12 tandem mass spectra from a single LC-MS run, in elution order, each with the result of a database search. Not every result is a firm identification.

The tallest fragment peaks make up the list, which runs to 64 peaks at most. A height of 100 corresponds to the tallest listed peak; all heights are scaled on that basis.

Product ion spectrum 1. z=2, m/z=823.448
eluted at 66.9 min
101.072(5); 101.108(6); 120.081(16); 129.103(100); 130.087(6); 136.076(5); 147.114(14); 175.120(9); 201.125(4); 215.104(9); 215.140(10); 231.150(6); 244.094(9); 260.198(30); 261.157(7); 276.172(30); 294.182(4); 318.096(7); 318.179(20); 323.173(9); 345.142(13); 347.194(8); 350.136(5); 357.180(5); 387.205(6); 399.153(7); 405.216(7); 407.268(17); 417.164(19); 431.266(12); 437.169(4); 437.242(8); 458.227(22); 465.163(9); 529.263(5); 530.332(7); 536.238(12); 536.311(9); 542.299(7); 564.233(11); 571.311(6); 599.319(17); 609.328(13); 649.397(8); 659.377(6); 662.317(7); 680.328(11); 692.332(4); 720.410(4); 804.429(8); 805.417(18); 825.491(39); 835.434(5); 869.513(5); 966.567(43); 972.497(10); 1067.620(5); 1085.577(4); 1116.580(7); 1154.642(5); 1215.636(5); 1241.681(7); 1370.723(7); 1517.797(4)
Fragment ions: 147.114 [y1 +K]; 261.157 [y2 +N]; 318.179 [y3 +G]; 431.266 [y4 +I]; 530.332 [y5 +V]; 659.377 [y6 +E]; 869.513 [y8 +PI]; 966.567 [y9 +P]; 1067.620 [y10 +T]; 1154.642 [y11 +S]; 1241.681 [y12 +S]; 1370.723 [y13 +E]; 1517.797 [y14 +F]; 276.172 [b2 +KF]; 405.216 [b3 +E]; 680.328 [b6 +SST]; 1215.636 [b11]; 129.103 [y1-H2O]; 130.087 [y1-NH3]; 387.205 [b3-H2O]; 662.317 [b6-H2O]; 599.319 [b11-H2O²⁺]; 101.108 [a1]; 437.242 [internal-PPIE]; 536.311 [internal-PPIEV]; 649.397 [internal-PPIEVI]; 120.081 [imm F]
Assignment: KFESSTPPIEVIGNK
Match confidence: 99%
Modifications: none; Elemental formula: C74H120N18O24; Calculated monoisotopic mass: 1644.8723 Da; Bonds covered: 13 of 14

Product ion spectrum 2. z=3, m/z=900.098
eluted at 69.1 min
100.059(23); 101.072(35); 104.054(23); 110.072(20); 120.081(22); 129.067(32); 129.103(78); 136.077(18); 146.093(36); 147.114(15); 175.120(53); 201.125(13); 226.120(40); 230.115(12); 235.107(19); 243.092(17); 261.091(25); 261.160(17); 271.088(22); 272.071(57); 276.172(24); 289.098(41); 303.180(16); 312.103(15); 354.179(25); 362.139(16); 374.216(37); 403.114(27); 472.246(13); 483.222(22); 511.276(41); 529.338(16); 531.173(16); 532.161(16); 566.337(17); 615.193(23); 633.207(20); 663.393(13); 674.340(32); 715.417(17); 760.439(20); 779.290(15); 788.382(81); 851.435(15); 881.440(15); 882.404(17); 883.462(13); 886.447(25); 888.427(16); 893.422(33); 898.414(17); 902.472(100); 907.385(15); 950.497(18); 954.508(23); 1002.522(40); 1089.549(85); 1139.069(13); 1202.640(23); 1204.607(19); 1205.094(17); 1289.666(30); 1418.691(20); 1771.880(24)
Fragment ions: 175.120 [y1 +R]; 303.180 [y2 +Q]; 374.216 [y3 +A]; 511.276 [y4 +H]; 674.340 [y5 +Y]; 788.382 [y6 +N]; 1002.522 [y8 +TI]; 1089.549 [y9 +S]; 1202.640 [y10 +L]; 1289.666 [y11 +S]; 1418.691 [y12 +E]; 1771.880 [y15 +PQQ]; 886.447 [y15²⁺]; 950.497 [y16²⁺ +K]; 1139.069 [y19²⁺ +ETF]; 1204.607 [y20²⁺ +M]; 289.098 [b2 +QC[Carbamidomethyl]]; 898.414 [b15²⁺]; 271.088 [b2-H2O]; 272.071 [b2-NH3]; 403.114 [b3-NH3]; 531.173 [b4-H2O]; 532.161 [b4-NH3]; 633.207 [b5-NH3]; 779.290 [b6-H2O]; 907.385 [b7-H2O]; 101.072 [a1]; 893.422 [p-H2O³⁺]; 201.125 [internal-SL]; 226.120 [internal-PQ]; 261.091 [internal-ME]; 276.172 [internal-FK]; 354.179 [internal-PQQ]; 362.139 [internal-MET]; 483.222 [internal-PQQE]; 104.054 [imm M]; 110.072 [imm H]; 120.081 [imm F]; 136.077 [imm Y]
Assignment: QC[Carbamidomethyl]METFKPQQESLSTINYHAQR via the M+2 peak
Match confidence: 99%
Modifications: carbamidomethylation on C2; Elemental formula: C114H178N34O38S2; Calculated monoisotopic mass: 2695.2483 Da; Bonds covered: 16 of 21

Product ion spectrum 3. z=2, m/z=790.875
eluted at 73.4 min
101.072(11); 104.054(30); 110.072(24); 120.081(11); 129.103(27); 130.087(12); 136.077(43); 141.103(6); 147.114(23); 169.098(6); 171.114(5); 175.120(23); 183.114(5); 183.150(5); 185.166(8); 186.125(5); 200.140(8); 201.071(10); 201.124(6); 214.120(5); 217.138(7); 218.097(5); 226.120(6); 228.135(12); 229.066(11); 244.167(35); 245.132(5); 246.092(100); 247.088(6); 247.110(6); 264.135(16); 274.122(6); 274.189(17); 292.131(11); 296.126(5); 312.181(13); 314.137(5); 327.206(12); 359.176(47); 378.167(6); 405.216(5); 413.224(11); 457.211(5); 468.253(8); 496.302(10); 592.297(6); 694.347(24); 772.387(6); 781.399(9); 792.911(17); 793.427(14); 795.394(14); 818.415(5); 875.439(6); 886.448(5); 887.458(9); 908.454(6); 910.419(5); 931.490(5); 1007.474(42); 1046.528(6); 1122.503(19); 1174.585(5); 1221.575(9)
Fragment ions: 147.114 [y1 +K]; 468.253 [y4 +SAY]; 694.347 [y6 +PE]; 795.394 [y7 +T]; 910.419 [y8 +D]; 1007.474 [y9 +P]; 1122.503 [y10 +D]; 1221.575 [y11 +V]; 246.092 [b2 +MN]; 359.176 [b3 +L]; 129.103 [y1-H2O]; 130.087 [y1-NH3]; 229.066 [b2-NH3]; 218.097 [a2]; 200.140 [internal-NL-CO]; 228.135 [internal-NL]; 296.126 [internal-PDT-H2O]; 314.137 [internal-PDT]; 327.206 [internal-NLV]; 104.054 [imm M]; 136.077 [imm Y]
Assignment: MNLVDPDTPESAYK via the M+1 peak
Match confidence: 99%
Modifications: none; Elemental formula: C68H106N16O25S; Calculated monoisotopic mass: 1578.7236 Da; Bonds covered: 9 of 13

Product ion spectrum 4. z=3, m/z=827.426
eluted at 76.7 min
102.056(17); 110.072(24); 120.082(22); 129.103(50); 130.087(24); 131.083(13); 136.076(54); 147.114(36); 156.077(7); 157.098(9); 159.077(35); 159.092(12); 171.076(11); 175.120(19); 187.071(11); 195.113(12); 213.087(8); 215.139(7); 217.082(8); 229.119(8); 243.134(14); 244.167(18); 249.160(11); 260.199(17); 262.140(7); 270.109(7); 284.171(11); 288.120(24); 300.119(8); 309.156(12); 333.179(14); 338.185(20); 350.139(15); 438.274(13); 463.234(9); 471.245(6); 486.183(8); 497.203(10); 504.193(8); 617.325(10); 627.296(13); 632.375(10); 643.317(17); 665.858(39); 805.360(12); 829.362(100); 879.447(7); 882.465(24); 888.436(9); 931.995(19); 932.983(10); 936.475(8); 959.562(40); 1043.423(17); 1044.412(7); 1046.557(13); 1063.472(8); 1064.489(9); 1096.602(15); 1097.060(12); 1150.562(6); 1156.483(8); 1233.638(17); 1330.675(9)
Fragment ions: 147.114 [y1 +K]; 260.199 [y2 +I]; 959.562 [y9]; 1096.602 [y10 +H]; 882.465 [y16²⁺]; 931.995 [y17²⁺ +V]; 159.077 [b2 +TG]; 288.120 [b3 +E]; 504.193 [b5 +TD]; 129.103 [y1-H2O]; 130.087 [y1-NH3]; 270.109 [b3-H2O]; 486.183 [b5-H2O]; 131.083 [a2]; 102.056 [imm E]; 110.072 [imm H]; 136.076 [imm Y]
Assignment: TGETDLVSEQVSHHPPVTAYAIK via the M+1 peak
Match confidence: 90%
Modifications: none; Elemental formula: C109H171N29O37; Calculated monoisotopic mass: 2478.2391 Da; Bonds covered: 9 of 22

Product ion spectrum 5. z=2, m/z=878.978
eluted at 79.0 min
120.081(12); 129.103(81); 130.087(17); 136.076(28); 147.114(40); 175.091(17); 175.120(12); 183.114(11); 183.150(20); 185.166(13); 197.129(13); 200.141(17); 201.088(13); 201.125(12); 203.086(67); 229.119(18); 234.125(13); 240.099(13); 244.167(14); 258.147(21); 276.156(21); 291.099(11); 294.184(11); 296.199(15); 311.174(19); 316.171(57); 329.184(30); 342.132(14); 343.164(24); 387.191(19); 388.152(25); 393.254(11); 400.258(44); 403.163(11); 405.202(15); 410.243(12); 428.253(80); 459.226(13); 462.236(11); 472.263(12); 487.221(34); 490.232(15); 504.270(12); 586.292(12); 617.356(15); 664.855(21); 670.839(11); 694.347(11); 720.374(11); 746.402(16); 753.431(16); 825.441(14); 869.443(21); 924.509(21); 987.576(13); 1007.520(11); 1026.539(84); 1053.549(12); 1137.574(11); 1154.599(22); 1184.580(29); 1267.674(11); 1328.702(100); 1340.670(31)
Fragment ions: 147.114 [y1 +K]; 276.156 [y2 +E]; 405.202 [y3 +E]; 504.270 [y4 +V]; 617.356 [y5 +L]; 746.402 [y6 +E]; 987.576 [y8 +LK]; 1328.702 [y11 +PED]; 664.855 [y11²⁺]; 200.141 [b2 +KA]; 329.184 [b3 +E]; 428.253 [b4 +V]; 129.103 [y1-H2O]; 130.087 [y1-NH3]; 258.147 [y2-H2O]; 387.191 [y3-H2O]; 183.114 [b2-NH3]; 311.174 [b3-H2O]; 410.243 [b4-H2O]; 400.258 [a4]; 342.132 [internal-PED]
Assignment: KAEVPEDLKELVEEK via the M+1 peak
Match confidence: 99%
Modifications: none; Elemental formula: C77H130N18O28; Calculated monoisotopic mass: 1754.9302 Da; Bonds covered: 10 of 14

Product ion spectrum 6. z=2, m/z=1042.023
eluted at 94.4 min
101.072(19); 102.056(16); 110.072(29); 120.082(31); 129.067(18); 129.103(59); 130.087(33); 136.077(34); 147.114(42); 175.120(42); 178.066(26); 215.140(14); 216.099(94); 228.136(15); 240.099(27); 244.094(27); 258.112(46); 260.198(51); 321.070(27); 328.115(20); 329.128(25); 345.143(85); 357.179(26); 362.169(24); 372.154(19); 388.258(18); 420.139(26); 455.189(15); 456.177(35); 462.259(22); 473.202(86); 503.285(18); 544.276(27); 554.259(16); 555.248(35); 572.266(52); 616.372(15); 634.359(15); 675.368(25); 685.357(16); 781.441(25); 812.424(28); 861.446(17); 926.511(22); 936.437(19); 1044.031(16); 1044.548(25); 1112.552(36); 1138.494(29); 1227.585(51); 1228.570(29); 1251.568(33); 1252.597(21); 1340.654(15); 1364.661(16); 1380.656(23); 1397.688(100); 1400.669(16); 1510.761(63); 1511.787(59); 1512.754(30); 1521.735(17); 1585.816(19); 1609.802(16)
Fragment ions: 147.114 [y1 +K]; 260.198 [y2 +L]; 462.259 [y4 +SD]; 675.368 [y6 +NV]; 812.424 [y7 +H]; 1112.552 [y9 +WN]; 1227.585 [y10 +D]; 1340.654 [y11 +I]; 1397.688 [y12 +G]; 1510.761 [y13 +I]; 216.099 [b2 +TN]; 345.143 [b3 +E]; 473.202 [b4 +Q]; 572.266 [b5 +V]; 685.357 [b6 +I]; 1521.735 [b13]; 129.103 [y1-H2O]; 130.087 [y1-NH3]; 1380.656 [y12-NH3]; 328.115 [b3-NH3]; 455.189 [b4-H2O]; 456.177 [b4-NH3]; 554.259 [b5-H2O]; 555.248 [b5-NH3]; 1252.597 [b11-H2O]; 544.276 [a5]; 228.136 [internal-QV]; 240.099 [internal-EQ-H2O]; 244.094 [internal-NE]; 258.112 [internal-EQ]; 357.179 [internal-EQV]; 372.154 [internal-NEQ]; 101.072 [imm Q]; 102.056 [imm E]; 110.072 [imm H]
Assignment: TNEQVIGIDWNHNVSDLK via the M+1 peak
Match confidence: 99%
Modifications: none; Elemental formula: C90H140N26O31; Calculated monoisotopic mass: 2081.0178 Da; Bonds covered: 14 of 17

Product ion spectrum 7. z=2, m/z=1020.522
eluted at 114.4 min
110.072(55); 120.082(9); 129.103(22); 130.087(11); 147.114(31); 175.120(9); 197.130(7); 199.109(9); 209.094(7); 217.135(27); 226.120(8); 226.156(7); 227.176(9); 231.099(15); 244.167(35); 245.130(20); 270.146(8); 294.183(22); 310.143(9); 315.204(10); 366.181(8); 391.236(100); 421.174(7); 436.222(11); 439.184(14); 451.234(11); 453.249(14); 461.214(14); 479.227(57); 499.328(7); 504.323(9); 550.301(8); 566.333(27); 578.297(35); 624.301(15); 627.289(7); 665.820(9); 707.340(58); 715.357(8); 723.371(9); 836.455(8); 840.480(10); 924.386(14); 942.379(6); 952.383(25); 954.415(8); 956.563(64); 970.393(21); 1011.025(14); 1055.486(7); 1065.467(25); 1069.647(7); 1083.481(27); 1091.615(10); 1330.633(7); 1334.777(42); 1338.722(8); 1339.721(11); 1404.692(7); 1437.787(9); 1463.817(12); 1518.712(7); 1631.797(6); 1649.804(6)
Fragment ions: 147.114 [y1 +K]; 294.183 [y2 +F]; 391.236 [y3 +P]; 504.323 [y4 +I]; 956.563 [y9]; 1069.647 [y10 +I]; 970.393 [b9]; 1083.481 [b10 +I]; 129.103 [y1-H2O]; 130.087 [y1-NH3]; 209.094 [b2-H2O]; 310.143 [b3-H2O]; 439.184 [b4-H2O]; 952.383 [b9-H2O]; 1065.467 [b10-H2O]; 199.109 [a2]; 1055.486 [a10]; 1011.025 [p-H2O²⁺]; 217.135 [internal-PF-CO]; 226.120 [internal-PGA]; 231.099 [internal-TE]; 245.130 [internal-PF]; 453.249 [internal-PGALN]; 566.333 [internal-PGALNI]; 110.072 [imm H]; 120.082 [imm F]
Assignment: EPTEFGDGHIPGALNIPFK via the M+1 peak
Match confidence: 90%
Modifications: none; Elemental formula: C94H139N23O28; Calculated monoisotopic mass: 2038.0160 Da; Bonds covered: 6 of 18

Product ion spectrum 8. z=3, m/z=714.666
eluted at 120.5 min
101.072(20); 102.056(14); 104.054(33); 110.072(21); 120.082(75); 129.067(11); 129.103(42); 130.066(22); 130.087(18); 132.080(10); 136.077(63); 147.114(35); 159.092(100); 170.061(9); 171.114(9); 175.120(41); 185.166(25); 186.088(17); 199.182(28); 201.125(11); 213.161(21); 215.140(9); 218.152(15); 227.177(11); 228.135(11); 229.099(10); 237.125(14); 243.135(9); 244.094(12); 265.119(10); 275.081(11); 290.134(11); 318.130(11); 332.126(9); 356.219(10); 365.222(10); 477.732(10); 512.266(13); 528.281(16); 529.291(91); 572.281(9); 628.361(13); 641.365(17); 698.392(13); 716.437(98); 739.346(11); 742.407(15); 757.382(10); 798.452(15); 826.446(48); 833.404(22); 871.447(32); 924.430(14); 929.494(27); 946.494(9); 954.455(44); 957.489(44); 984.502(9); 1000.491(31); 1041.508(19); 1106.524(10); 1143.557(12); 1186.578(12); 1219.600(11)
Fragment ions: 147.114 [y1 +K]; 218.152 [y2 +A]; 365.222 [y3 +F]; 739.346 [y6 +QDM]; 924.430 [y8 +GQ]; 171.114 [b2 +LG]; 129.103 [y1-H2O]; 130.087 [y1-NH3]; 201.125 [y2-NH3]; 101.072 [imm Q]; 104.054 [imm M]; 120.082 [imm F]
Assignment: LGPMMSMLGGGGQGQQDMFAK via the M+1 peak
Match confidence: 90%
Modifications: none; Elemental formula: C89H145N25O28S4; Calculated monoisotopic mass: 2139.9574 Da; Bonds covered: 6 of 20

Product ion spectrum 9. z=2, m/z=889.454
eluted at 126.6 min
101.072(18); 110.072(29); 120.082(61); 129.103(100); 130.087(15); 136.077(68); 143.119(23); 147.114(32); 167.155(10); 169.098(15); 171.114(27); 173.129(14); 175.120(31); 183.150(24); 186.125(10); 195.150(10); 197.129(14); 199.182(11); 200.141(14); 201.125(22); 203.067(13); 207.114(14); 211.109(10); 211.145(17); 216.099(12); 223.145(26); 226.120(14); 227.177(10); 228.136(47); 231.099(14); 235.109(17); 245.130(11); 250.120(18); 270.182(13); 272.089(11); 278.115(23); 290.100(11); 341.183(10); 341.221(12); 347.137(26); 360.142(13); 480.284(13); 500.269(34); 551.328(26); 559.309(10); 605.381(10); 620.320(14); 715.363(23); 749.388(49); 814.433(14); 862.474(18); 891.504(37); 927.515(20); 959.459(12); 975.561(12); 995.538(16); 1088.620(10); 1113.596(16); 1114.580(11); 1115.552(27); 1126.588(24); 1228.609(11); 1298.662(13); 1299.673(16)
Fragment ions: 175.120 [y1 +R]; 500.269 [y4 +PPM]; 715.363 [y6 +SQ]; 814.433 [y7 +V]; 927.515 [y8 +L]; 1113.596 [y9 +W]; 278.115 [b2 +NY]; 347.137 [b3-H2O]; 250.120 [a2]; 101.072 [imm Q]; 136.077 [imm Y]
Assignment: NYSIGQWLVSQPPMR via the M+2 peak
Match confidence: 98%
Modifications: none; Elemental formula: C80H122N22O22S; Calculated monoisotopic mass: 1774.8825 Da; Bonds covered: 7 of 14

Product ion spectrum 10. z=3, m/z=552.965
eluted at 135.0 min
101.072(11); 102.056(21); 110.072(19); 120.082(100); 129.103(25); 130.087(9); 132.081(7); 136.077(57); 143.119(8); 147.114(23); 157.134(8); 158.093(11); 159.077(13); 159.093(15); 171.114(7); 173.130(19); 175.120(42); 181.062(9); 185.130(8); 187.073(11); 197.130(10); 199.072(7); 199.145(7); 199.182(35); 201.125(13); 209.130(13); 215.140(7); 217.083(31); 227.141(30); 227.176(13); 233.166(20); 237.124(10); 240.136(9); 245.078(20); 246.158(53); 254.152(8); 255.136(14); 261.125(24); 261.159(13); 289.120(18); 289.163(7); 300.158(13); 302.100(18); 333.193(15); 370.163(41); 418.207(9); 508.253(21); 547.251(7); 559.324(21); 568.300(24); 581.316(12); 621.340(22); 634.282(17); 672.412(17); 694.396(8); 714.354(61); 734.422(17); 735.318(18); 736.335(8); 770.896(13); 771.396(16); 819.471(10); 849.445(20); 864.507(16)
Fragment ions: 175.120 [y1 +R]; 289.163 [y3 +GG]; 418.207 [y4 +E]; 547.251 [y5 +E]; 634.282 [y6 +S]; 261.159 [b2 +FL]; 158.093 [y1-NH3]; 233.166 [a2]; 102.056 [imm E]; 120.082 [imm F]; 136.077 [imm Y]
Assignment: FLASLYILTSEEGGR via the M+1 peak
Match confidence: 90%
Modifications: none; Elemental formula: C75H118N18O24; Calculated monoisotopic mass: 1654.8566 Da; Bonds covered: 6 of 14

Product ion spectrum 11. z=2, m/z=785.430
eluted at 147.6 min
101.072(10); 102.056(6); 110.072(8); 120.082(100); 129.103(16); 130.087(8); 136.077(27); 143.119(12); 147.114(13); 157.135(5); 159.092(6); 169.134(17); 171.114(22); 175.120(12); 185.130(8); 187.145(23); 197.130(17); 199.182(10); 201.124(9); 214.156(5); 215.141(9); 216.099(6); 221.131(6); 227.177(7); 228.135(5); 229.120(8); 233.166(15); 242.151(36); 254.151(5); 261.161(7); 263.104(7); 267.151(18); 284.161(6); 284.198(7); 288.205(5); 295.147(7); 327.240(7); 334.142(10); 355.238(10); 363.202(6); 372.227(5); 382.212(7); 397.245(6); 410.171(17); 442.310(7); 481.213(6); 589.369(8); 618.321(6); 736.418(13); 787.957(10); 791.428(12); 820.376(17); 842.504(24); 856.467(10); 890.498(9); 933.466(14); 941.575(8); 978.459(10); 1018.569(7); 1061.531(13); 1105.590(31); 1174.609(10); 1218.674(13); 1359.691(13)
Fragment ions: 147.114 [y1 +K]; 842.504 [y8]; 941.575 [y9 +V]; 295.147 [b2 +FF]; 410.171 [b3 +D]; 129.103 [y1-H2O]; 130.087 [y1-NH3]; 1105.590 [b10-H2O]; 267.151 [a2]; 284.161 [internal-PVS]; 284.198 [internal-IVA]; 334.142 [internal-DFA]; 397.245 [internal-PVSI]; 481.213 [internal-FDFA]; 102.056 [imm E]; 120.082 [imm F]
Assignment: FFDFAVPVSIVAEK via the M+1 peak
Match confidence: 70%

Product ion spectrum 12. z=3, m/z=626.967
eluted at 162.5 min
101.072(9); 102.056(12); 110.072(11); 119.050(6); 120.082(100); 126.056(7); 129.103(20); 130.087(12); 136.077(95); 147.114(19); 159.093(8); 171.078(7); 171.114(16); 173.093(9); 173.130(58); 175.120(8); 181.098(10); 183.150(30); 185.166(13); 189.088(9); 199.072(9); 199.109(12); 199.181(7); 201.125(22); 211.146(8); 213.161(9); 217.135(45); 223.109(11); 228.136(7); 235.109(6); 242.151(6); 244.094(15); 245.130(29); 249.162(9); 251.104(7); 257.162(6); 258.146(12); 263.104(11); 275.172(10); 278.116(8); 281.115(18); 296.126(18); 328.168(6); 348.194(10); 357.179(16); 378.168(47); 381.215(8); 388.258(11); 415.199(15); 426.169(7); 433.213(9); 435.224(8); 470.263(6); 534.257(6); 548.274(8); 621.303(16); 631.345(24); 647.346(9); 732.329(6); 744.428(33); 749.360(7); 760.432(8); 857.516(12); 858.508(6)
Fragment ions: 147.114 [y1 +K]; 435.224 [y4 +NSS]; 621.303 [y5 +W]; 749.360 [y6 +Q]; 201.125 [b2 +SI]; 348.194 [b3 +F]; 129.103 [y1-H2O]; 130.087 [y1-NH3]; 732.329 [y6-NH3]; 173.130 [a2]; 357.179 [internal-IEN]; 426.169 [internal-FDY]; 101.072 [imm Q]; 102.056 [imm E]; 120.082 [imm F]; 136.077 [imm Y]; 159.093 [imm W]
Assignment: SIFDYIENFQWNSSK via the M+1 peak
Match confidence: 90%
Modifications: none; Elemental formula: C87H120N20O27; Calculated monoisotopic mass: 1876.8632 Da; Bonds covered: 6 of 14

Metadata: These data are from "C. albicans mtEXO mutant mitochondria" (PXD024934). Material from Candida albicans was analysed. Sample details: material: isolated mitochondria; extract: FASP trypsin digest. Protease for the digest: trypsin. MS2 spectra: HCD, acquired on LTQ Orbitrap Elite.